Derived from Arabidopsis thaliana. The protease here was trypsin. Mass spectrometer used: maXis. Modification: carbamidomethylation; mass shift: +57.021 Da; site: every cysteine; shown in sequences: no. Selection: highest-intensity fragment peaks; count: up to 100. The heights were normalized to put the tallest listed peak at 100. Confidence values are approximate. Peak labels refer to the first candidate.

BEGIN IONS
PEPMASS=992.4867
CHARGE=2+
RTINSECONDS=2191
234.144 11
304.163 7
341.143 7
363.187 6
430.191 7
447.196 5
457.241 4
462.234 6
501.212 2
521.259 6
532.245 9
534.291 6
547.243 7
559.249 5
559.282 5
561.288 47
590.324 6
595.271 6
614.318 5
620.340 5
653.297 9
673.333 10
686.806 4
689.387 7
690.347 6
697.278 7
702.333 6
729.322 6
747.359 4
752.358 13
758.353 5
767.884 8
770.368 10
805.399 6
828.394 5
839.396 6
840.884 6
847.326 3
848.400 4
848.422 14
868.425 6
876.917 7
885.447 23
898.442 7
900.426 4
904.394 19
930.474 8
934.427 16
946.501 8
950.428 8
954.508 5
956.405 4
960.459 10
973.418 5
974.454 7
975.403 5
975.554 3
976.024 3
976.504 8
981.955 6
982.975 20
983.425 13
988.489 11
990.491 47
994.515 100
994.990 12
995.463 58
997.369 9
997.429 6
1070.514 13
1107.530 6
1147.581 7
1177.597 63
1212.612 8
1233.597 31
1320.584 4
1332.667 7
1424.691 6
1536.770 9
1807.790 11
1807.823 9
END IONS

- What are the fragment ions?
  y2+ at 234.144; y3+ at 363.187; b5-H2O+ at 430.191; y5+ at 561.288; b6+ at 595.271; y6+ at 689.387; b15-NH3++ at 752.358; y17++ at 898.442; y8+ at 946.501; y11+ at 1233.597; y12+ at 1332.667; y14+ at 1536.770

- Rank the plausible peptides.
  TSSTAFGVSEAWAKPTESK (very strong, 99%)

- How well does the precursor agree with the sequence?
  The theoretical value, m/z 992.4865, yields a relative error of +0.2 ppm.

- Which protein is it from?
  Nuclear pore complex protein NUP1 (NUP1, Q9CAF4), residues 706 to 724 (shared; other genes: 2).

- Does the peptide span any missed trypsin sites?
  It has none.